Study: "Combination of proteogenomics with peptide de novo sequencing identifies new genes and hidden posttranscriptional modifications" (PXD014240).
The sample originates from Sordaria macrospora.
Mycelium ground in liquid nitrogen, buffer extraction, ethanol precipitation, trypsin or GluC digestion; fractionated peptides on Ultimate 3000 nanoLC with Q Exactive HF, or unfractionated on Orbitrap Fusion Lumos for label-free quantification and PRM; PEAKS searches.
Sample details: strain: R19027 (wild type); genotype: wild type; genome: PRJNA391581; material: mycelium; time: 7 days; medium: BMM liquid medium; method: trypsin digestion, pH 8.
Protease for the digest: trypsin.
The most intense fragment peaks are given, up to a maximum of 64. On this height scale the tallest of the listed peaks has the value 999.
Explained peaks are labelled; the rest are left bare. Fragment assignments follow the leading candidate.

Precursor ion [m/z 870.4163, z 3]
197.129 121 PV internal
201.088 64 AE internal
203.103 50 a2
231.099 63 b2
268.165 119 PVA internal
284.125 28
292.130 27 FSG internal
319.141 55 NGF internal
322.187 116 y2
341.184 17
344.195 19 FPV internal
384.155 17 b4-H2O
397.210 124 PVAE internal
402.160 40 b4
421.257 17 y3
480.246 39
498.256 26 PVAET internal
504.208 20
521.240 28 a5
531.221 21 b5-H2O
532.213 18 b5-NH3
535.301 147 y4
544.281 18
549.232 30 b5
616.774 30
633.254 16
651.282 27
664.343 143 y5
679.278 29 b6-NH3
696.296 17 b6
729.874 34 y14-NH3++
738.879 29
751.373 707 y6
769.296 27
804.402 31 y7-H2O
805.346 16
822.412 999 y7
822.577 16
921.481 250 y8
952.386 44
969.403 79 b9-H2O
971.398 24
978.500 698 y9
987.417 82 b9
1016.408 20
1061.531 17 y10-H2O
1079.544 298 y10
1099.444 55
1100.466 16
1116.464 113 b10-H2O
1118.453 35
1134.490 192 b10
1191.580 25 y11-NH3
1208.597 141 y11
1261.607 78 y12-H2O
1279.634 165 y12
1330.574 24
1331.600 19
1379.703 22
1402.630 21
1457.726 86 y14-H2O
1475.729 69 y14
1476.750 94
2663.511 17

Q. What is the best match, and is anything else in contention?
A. TENGFFSGFFPVAETGVASENVFR, 99%

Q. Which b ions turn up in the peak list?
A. b2, b4, b5, b6, b9 and b10.

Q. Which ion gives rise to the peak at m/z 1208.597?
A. That's y11 at m/z 1208.597, in other words the last 11 residues (ETGVASENVFR), charge 1+.

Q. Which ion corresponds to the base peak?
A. The peak at m/z 822.412 comes from y7, that is, the last 7 residues (ASENVFR), charge 1+.